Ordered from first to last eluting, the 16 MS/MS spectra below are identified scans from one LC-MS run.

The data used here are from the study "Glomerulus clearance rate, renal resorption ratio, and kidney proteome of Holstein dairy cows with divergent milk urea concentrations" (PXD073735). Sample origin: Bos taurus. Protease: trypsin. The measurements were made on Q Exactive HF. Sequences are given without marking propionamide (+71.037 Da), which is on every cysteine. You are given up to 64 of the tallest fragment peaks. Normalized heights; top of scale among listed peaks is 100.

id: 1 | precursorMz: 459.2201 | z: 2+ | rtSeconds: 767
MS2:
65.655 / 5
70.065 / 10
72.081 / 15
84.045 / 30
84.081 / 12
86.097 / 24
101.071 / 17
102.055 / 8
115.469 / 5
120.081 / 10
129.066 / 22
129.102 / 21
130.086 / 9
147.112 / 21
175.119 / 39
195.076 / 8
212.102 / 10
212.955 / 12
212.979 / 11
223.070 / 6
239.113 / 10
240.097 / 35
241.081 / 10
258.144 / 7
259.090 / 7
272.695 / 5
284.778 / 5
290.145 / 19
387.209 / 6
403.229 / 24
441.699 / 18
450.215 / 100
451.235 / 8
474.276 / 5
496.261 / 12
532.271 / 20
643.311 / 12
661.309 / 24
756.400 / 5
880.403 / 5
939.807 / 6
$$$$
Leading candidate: QQEELDR
Confidence: 98%
Close rivals: n/a
Modifications: none
Formula: C36H60N12O16
Theoretical neutral mass: 916.4250 Da
Protein match: Secretory carrier-associated membrane protein (SCAMP2, A0A3Q1NFI0)
Protein's organism: Bos taurus
Peak labels:
- 84.045: imm(E-18)
- 86.097: imm(L/I)
- 101.071: a(1)
- 102.055: imm(E)
- 175.119: y(1)
- 239.113: b(2)-18
- 240.097: b(2)-17
- 241.081: internal EE-18
- 259.090: internal EE
- 290.145: y(2)
- 403.229: y(3)
- 450.215: parent-18^2
- 532.271: y(4)
- 661.309: y(5)

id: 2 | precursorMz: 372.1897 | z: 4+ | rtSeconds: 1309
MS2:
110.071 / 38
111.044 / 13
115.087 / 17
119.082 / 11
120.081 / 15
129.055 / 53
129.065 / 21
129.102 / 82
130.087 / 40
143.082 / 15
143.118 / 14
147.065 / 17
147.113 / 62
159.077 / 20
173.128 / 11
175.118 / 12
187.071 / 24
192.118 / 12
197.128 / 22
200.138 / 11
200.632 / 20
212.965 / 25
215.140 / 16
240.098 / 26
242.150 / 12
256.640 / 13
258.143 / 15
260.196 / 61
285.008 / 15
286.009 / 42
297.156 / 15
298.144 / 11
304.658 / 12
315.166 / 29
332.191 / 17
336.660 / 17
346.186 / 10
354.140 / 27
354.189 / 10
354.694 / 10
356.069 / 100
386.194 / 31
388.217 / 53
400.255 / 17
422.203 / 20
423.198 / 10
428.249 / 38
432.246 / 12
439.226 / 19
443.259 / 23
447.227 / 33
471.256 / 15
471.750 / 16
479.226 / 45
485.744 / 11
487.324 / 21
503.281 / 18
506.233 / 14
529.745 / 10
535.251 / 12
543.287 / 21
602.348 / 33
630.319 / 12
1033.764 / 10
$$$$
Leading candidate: KGEITGEVHM(+15.99)PSGK
Confidence: 99%
Close rivals: n/a
Modifications: oxidation on M10
Formula: C62H104N18O22S
Theoretical neutral mass: 1484.7293 Da
Protein match: Filamin B (FLNB, E1BKX7)
Protein's organism: Bos taurus
Peak labels:
- 110.071: imm(H)
- 129.102: y(1)-18
- 130.087: y(1)-17
- 147.113: y(1)
- 256.640: b(5)-17^2
- 297.156: b(3)-18
- 304.658: y(6)-64^2
- 315.166: b(3)
- 336.660: y(6)^2
- 386.194: y(7)^2
- 388.217: y(4)
- 400.255: a(4)
- 423.198: internal GEVH
- 428.249: b(4)
- 447.227: y(9)-64^2
- 471.256: y(5)-64
- 479.226: y(9)^2
- 529.745: y(10)^2
- 535.251: y(5)
Another precursor seems to contribute: AAVAGLDK (2+, m/z 372.72): b(2) 143.082, b(3) 242.150, y(4) 432.246, y(5) 503.281, y(6) 602.348

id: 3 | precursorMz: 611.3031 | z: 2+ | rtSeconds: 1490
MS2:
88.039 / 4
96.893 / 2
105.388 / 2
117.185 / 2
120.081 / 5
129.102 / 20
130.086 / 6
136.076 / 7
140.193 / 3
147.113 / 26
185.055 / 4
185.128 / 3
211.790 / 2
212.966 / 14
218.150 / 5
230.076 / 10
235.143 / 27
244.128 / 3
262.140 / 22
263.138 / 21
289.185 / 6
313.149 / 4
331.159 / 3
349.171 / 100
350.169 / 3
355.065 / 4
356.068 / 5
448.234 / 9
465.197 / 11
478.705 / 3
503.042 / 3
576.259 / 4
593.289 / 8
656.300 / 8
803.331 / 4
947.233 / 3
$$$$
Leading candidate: DNSRRMLSDK
Confidence: 98%
Close rivals: n/a
Modifications: none
Formula: C47H84N18O18S
Theoretical neutral mass: 1220.5932 Da
Protein match: Lamin-B1 (LMNB1, A0AAA9TNY2)
Protein's organism: Bos taurus
Peak labels:
- 88.039: a(1)
- 129.102: y(1)-18
- 130.086: y(1)-17
- 147.113: y(1)
- 230.076: b(2)
- 244.128: y(2)-18
- 262.140: y(2)
- 331.159: y(3)-18
- 349.171: y(3)
- 576.259: y(5)-17
- 593.289: y(5)

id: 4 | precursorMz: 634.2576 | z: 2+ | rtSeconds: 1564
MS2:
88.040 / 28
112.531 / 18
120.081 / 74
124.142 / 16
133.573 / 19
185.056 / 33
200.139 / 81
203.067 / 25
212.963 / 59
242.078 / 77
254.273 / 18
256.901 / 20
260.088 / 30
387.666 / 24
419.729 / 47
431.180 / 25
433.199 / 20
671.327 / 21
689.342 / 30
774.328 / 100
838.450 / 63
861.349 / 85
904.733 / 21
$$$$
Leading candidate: DSGFSPDEGDNK
Confidence: 90%
Close rivals: n/a
Modifications: none
Formula: C51H74N14O24
Theoretical neutral mass: 1266.5000 Da
Protein match: Two pore channel 3 (TPC3, C4IXV8)
Protein's organism: Bos taurus
Peak labels:
- 88.040: a(1)
- 120.081: imm(F)
- 185.056: b(2)-18
- 203.067: b(2)
- 242.078: b(3)-18
- 260.088: b(3)
- 387.666: y(7)^2
- 431.180: y(8)^2
- 433.199: y(4)
- 774.328: y(7)
- 861.349: y(8)

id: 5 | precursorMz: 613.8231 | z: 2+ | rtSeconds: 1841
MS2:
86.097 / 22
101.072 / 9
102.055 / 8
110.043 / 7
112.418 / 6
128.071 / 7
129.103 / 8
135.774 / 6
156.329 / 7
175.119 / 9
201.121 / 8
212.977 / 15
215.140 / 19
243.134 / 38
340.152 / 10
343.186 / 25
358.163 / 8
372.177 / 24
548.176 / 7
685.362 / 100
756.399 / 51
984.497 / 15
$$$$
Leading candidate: LEEVAPPASGTR
Confidence: 90%
Close rivals: n/a
Modifications: none
Formula: C52H87N15O19
Theoretical neutral mass: 1225.6303 Da
Protein match: Endophilin-B2 (SH3GLB2, Q08DK5)
Protein's organism: Bos taurus
Peak labels:
- 86.097: imm(L/I)
- 102.055: imm(E)
- 175.119: y(1)
- 215.140: a(2)
- 243.134: b(2)
- 340.152: internal EEV-18
- 343.186: y(7)^2
- 358.163: internal EEV
- 372.177: b(3)
- 685.362: y(7)
- 756.399: y(8)

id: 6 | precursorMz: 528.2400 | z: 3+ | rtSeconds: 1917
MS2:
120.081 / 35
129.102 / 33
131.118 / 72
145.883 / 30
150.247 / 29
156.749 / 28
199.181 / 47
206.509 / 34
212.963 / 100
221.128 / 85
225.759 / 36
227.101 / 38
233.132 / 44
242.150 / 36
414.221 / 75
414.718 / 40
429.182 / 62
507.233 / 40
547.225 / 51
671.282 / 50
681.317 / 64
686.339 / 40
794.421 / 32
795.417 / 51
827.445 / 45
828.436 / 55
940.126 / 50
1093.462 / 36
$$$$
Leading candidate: LQTFYDGNHSCAR
Confidence: 90%
Close rivals: n/a
Modifications: only the fixed ones
Formula: C67H99N21O22S
Theoretical neutral mass: 1581.6994 Da
Protein match: S-methyl-5'-thioadenosine phosphorylase (MTAP, Q3MHF7)
Protein's organism: Bos taurus
Peak labels:
- 120.081: imm(F)
- 242.150: b(2)
- 507.233: y(4)
- 547.225: y(9)^2
- 671.282: y(11)^2
- 1093.462: y(9)

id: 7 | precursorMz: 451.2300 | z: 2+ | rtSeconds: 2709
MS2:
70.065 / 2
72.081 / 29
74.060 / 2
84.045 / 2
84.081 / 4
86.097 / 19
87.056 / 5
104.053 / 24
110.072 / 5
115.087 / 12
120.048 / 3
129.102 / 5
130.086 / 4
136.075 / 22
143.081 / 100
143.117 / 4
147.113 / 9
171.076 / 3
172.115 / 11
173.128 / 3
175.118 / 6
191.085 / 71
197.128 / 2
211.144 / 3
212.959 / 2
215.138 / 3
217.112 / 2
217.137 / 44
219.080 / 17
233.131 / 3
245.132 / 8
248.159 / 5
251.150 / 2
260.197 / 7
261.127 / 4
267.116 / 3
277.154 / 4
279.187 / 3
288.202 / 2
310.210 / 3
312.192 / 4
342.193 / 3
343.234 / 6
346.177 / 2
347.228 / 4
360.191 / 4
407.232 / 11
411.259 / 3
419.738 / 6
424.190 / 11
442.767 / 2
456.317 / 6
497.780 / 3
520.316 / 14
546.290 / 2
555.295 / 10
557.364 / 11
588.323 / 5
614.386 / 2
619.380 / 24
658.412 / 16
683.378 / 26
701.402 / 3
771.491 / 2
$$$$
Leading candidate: SMYLM(+15.99)IK
Confidence: 99%
Close rivals: n/a
Modifications: oxidation on M5
Formula: C40H68N8O11S2
Theoretical neutral mass: 900.4449 Da
Protein match: Dehydrogenase/reductase SDR family member 6 (BDH2, Q3T046)
Protein's organism: Bos taurus
Peak labels:
- 84.081: imm(K-17)
- 86.097: imm(L/I)
- 104.053: imm(M)
- 129.102: y(1)-18
- 130.086: y(1)-17
- 136.075: imm(Y)
- 147.113: y(1)
- 191.085: a(2)
- 219.080: b(2)
- 260.197: y(2)
- 342.193: y(5)^2
- 343.234: y(3)-64
- 407.232: y(3)
- 424.190: internal YLM(+15.99)
- 456.317: y(4)-64
- 520.316: y(4)
- 619.380: y(5)-64
- 683.378: y(5)
Another precursor seems to contribute: MITPLVTK (2+, m/z 451.77): b(2) 245.132, y(2) 248.159, b(3) 346.177, y(3) 347.228, y(5) 557.364, y(6) 658.412, y(7) 771.491

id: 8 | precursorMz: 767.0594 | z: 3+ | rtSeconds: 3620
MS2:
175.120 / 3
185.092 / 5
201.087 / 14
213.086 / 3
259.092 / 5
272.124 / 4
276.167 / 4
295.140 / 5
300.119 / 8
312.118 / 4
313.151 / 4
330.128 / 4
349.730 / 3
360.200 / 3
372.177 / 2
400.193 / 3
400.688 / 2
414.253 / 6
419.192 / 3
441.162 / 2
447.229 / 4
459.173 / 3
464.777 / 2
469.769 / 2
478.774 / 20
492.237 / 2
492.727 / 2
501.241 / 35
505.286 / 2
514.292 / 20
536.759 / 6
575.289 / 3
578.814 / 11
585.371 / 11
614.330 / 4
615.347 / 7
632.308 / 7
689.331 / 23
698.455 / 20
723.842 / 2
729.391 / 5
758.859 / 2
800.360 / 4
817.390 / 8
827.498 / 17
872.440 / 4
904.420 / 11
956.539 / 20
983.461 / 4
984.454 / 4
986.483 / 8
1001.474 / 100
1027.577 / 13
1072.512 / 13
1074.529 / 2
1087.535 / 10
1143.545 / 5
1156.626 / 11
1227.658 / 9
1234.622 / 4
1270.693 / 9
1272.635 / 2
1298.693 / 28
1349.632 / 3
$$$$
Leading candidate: RLTTIIEEAEAAPSQGGGASGQR
Confidence: 99%
Close rivals: n/a
Modifications: none
Formula: C94H159N31O36
Theoretical neutral mass: 2298.1564 Da
Protein match: Epiplakin 1 (EPPK1, A0A3Q1LMV9)
Protein's organism: Bos taurus
Peak labels:
- 175.120: y(1)
- 185.092: internal PS
- 201.087: internal EA
- 259.092: internal EE
- 272.124: internal AEA
- 295.140: internal PSQ-18
- 312.118: internal EEA-18
- 313.151: internal PSQ
- 330.128: internal EEA
- 349.730: b(6)^2
- 360.200: y(3)
- 372.177: internal IEE
- 400.193: y(9)-18^2
- 400.688: y(9)-17^2
- 414.253: b(7)^2
- 447.229: y(4)
- 459.173: internal EEAE
- 469.769: b(8)-18^2
- 478.774: b(8)^2
- 492.237: y(11)-18^2
- 492.727: y(11)-17^2
- 501.241: y(11)^2
- 505.286: b(9)-18^2
- 514.292: b(9)^2
- 536.759: y(12)^2
- 575.289: y(6)
- 578.814: b(10)^2
- 585.371: b(5)
- 614.330: b(11)^2
- 632.308: y(7)
- 689.331: y(8)
- 698.455: b(6)
- 800.360: y(9)-17
- 817.390: y(9)
- 827.498: b(7)
- 904.420: y(10)
- 956.539: b(8)
- 983.461: y(11)-18
- 984.454: y(11)-17
- 1001.474: y(11)
- 1027.577: b(9)
- 1072.512: y(12)
- 1143.545: y(13)
- 1156.626: b(10)
- 1227.658: b(11)
- 1270.693: a(12)
- 1298.693: b(12)

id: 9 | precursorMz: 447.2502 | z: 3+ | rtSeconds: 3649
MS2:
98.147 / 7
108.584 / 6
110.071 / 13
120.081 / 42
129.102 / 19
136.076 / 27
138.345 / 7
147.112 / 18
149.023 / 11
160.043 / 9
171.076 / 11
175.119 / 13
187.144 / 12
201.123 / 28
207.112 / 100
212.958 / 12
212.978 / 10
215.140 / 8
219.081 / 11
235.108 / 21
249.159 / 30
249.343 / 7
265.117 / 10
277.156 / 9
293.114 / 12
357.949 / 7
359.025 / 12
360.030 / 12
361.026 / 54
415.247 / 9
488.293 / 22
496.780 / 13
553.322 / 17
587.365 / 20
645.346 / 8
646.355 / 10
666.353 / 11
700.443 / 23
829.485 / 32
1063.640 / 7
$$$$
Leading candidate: SFLYEIVANKR
Confidence: 99%
Close rivals: n/a
Modifications: none
Formula: C62H98N16O17
Theoretical neutral mass: 1338.7296 Da
Protein match: Deoxynucleoside triphosphate triphosphohydrolase SAMHD1 (SAMHD1, Q0VCA5)
Protein's organism: Bos taurus
Peak labels:
- 120.081: imm(F)
- 136.076: imm(Y)
- 175.119: y(1)
- 207.112: a(2)
- 235.108: b(2)
- 249.159: internal LY-28
- 265.117: internal YE-28
- 277.156: internal LY
- 293.114: internal YE
- 415.247: y(7)^2
- 488.293: y(4)
- 496.780: y(8)^2
- 553.322: y(9)^2
- 587.365: y(5)
- 700.443: y(6)
- 829.485: y(7)

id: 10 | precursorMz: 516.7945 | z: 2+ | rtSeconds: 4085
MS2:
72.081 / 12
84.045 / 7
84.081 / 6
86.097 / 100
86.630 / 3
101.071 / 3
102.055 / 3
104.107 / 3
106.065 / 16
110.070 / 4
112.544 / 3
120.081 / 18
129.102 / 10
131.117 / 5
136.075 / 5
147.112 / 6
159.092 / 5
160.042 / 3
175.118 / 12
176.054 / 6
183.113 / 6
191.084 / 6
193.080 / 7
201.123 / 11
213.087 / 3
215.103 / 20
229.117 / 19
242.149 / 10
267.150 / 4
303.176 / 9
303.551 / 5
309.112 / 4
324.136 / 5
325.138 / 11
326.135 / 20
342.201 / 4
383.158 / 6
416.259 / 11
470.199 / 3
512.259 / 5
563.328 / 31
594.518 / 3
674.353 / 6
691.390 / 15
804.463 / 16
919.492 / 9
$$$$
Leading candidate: LDLQFLQR
Confidence: 99%
Close rivals: n/a
Modifications: none
Formula: C47H77N13O13
Theoretical neutral mass: 1031.5764 Da
Protein match: ATP binding cassette subfamily D member 4 (ABCD4, A0AAA9TQG4)
Protein's organism: Bos taurus
Peak labels:
- 84.045: imm(Q-17)
- 86.097: imm(L/I)
- 101.071: imm(Q)
- 120.081: imm(F)
- 175.118: y(1)
- 201.123: a(2)
- 229.117: b(2)
- 242.149: internal LQ
- 303.176: y(2)
- 342.201: b(3)
- 416.259: y(3)
- 563.328: y(4)
- 674.353: y(5)-17
- 691.390: y(5)
- 804.463: y(6)
- 919.492: y(7)

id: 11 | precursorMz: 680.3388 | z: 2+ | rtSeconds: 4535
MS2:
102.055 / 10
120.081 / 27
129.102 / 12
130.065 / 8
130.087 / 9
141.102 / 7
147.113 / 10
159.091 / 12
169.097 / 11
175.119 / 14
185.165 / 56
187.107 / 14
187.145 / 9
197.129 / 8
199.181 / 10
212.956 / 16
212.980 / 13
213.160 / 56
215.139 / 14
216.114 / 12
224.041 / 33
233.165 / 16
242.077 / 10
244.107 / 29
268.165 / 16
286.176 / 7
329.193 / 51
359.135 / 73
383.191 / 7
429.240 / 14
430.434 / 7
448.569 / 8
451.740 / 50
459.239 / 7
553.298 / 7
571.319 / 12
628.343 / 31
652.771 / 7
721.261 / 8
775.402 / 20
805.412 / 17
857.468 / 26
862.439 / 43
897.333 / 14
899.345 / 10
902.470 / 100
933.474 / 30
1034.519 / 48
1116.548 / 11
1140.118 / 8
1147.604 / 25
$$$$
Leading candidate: GWDVPPFSGLER
Confidence: 90%
Close rivals: n/a
Modifications: none
Formula: C63H90N16O18
Theoretical neutral mass: 1358.6619 Da
Protein match: N-fatty-acyl-amino acid synthase/hydrolase PM20D1 (PM20D1, Q2T9M7)
Protein's organism: Bos taurus
Peak labels:
- 102.055: imm(E)
- 120.081: imm(F)
- 159.091: imm(W)
- 175.119: y(1)
- 216.114: a(2)
- 244.107: b(2)
- 359.135: b(3)
- 451.740: y(8)^2
- 805.412: y(7)
- 902.470: y(8)
- 1116.548: y(10)
Another precursor seems to contribute: LVITASFGIEPGR (2+, m/z 680.38): b(2) 213.160, y(3) 329.193, y(5) 571.319, y(6) 628.343, y(7) 775.402, y(8) 862.439, y(9) 933.474, y(10) 1034.519, y(11) 1147.604

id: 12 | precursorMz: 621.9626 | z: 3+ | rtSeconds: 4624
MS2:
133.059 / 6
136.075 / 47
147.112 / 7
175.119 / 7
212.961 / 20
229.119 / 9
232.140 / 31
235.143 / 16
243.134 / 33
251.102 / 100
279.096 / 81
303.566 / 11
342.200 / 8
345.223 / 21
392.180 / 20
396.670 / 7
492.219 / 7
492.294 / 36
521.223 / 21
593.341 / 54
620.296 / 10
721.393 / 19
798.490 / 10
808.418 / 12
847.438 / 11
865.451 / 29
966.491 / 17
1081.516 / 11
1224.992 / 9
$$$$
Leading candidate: DYLEVYDTGSQTFLGR
Confidence: 99%
Close rivals: n/a
Modifications: none
Formula: C83H122N20O29
Theoretical neutral mass: 1862.8687 Da
Protein match: Cubilin (CUBN, F1MKV7)
Protein's organism: Bos taurus
Peak labels:
- 136.075: imm(Y)
- 175.119: y(1)
- 229.119: internal EV
- 232.140: y(2)
- 243.134: internal LE
- 251.102: a(2)
- 279.096: b(2)
- 342.200: internal LEV
- 345.223: y(3)
- 392.180: b(3)
- 492.294: y(4)
- 521.223: b(4)
- 593.341: y(5)
- 620.296: b(5)
- 721.393: y(6)
- 808.418: y(7)
- 847.438: y(8)-18
- 865.451: y(8)
- 966.491: y(9)
- 1081.516: y(10)

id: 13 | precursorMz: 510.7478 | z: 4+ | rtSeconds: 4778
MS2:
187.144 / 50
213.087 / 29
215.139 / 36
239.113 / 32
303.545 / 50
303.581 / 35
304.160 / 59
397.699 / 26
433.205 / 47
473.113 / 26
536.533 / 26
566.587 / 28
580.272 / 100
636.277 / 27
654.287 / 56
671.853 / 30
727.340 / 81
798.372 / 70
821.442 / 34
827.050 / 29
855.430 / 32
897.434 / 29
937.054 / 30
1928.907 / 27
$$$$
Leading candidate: TLQPEPDYGAAVAFFEER
Confidence: 90%
Close rivals: n/a
Modifications: none
Formula: C93H134N22O30
Theoretical neutral mass: 2038.9636 Da
Protein match: N-acyl-aliphatic-L-amino acid amidohydrolase (ACY1, F6REA4)
Protein's organism: Bos taurus
Peak labels:
- 187.144: a(2)
- 213.087: internal PD
- 215.139: b(2)
- 304.160: y(2)
- 433.205: y(3)
- 580.272: y(4)
- 727.340: y(5)
- 798.372: y(6)
- 897.434: y(7)

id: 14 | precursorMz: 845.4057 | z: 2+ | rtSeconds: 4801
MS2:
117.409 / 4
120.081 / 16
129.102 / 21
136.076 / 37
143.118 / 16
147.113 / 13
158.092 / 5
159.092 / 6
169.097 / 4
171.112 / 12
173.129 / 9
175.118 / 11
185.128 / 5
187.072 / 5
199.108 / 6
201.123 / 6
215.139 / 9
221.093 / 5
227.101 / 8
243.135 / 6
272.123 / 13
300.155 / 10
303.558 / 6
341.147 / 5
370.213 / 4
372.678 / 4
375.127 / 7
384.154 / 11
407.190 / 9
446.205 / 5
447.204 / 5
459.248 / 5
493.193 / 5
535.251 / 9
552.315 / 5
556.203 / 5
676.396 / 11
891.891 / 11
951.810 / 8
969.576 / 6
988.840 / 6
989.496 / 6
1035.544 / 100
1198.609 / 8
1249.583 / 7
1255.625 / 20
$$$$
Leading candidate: VGDYGYPFDTILSSR
Confidence: 90%
Close rivals: n/a
Modifications: none
Formula: C77H112N18O25
Theoretical neutral mass: 1688.8046 Da
Protein match: Flavin-containing monooxygenase 5 (FMO5, A6QLN7)
Protein's organism: Bos taurus
Peak labels:
- 120.081: imm(F)
- 129.102: a(2)
- 136.076: imm(Y)
- 158.092: y(1)-17
- 173.129: internal LS-28
- 175.118: y(1)
- 201.123: internal LS
- 215.139: internal TI
- 221.093: internal YG
- 272.123: b(3)
- 384.154: internal YGY
- 676.396: y(6)
- 1035.544: y(9)
- 1198.609: y(10)
- 1255.625: y(11)

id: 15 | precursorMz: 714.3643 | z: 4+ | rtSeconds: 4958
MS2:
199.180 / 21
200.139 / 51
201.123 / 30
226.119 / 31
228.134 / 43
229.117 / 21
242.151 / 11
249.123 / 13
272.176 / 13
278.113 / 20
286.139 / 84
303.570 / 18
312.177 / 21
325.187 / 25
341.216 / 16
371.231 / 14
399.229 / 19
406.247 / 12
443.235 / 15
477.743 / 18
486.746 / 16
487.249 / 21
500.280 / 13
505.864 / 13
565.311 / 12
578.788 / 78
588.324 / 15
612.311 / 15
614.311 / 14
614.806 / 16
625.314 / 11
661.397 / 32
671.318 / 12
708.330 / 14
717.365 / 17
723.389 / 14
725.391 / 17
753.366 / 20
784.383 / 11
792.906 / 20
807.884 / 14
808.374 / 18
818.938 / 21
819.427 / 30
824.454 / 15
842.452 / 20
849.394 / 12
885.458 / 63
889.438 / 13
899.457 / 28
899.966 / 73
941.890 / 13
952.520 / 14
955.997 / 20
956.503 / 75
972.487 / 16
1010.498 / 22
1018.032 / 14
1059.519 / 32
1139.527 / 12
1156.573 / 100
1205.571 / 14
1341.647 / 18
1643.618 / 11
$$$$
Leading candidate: GLDLPQVTWIVQYNAPSSPAEYIHR
Confidence: 90%
Close rivals: n/a
Modifications: none
Formula: C131H196N34O38
Theoretical neutral mass: 2853.4450 Da
Protein match: ATP-dependent RNA helicase (DDX31, A0AAA9RRF7)
Protein's organism: Bos taurus
Peak labels:
- 200.139: internal QV-28
- 201.123: internal VT
- 226.119: internal PQ
- 228.134: internal QV
- 229.117: internal LD
- 278.113: internal YN
- 286.139: b(3)
- 312.177: y(2)
- 325.187: internal PQV
- 341.216: internal IVQ
- 371.231: a(4)
- 399.229: b(4)
- 443.235: y(7)^2
- 477.743: y(8)-18^2
- 486.746: y(8)^2
- 578.788: y(10)^2
- 588.324: y(4)
- 612.311: internal PQVTW
- 614.311: y(11)^2
- 717.365: y(5)
- 725.391: internal PQVTWI
- 807.884: y(14)-18^2
- 808.374: y(14)-17^2
- 819.427: y(21)^3
- 824.454: b(8)
- 885.458: y(7)
- 972.487: y(8)
- 1059.519: y(9)
- 1156.573: y(10)
- 1341.647: y(12)

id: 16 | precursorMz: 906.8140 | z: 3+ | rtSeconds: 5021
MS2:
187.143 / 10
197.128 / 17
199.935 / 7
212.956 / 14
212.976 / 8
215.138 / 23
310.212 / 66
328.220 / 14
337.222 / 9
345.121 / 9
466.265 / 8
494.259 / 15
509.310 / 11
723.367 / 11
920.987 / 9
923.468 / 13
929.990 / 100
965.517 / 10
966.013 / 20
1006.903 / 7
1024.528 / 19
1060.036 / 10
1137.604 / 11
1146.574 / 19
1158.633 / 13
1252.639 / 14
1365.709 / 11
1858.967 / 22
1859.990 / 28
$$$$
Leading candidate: LTLVCSTAPGPLELDLTGDLESFKK
Confidence: 90%
Close rivals: n/a
Modifications: only the fixed ones
Formula: C121H200N28O40S
Theoretical neutral mass: 2717.4197 Da
Protein match: Rho GDP-dissociation inhibitor 1 (ARHGDIA, P19803)
Protein's organism: Bos taurus
Peak labels:
- 187.143: a(2)
- 197.128: b(2)-18
- 215.138: b(2)
- 310.212: b(3)-18
- 328.220: b(3)
- 494.259: internal PGPLE
- 509.310: y(4)
- 920.987: y(17)-18^2
- 923.468: y(8)
- 929.990: y(17)^2
- 965.517: y(18)^2
- 966.013: y(18)^2+i
- 1024.528: y(9)
- 1137.604: y(10)
- 1146.574: y(21)^2
- 1252.639: y(11)
- 1365.709: y(12)
- 1858.967: y(17)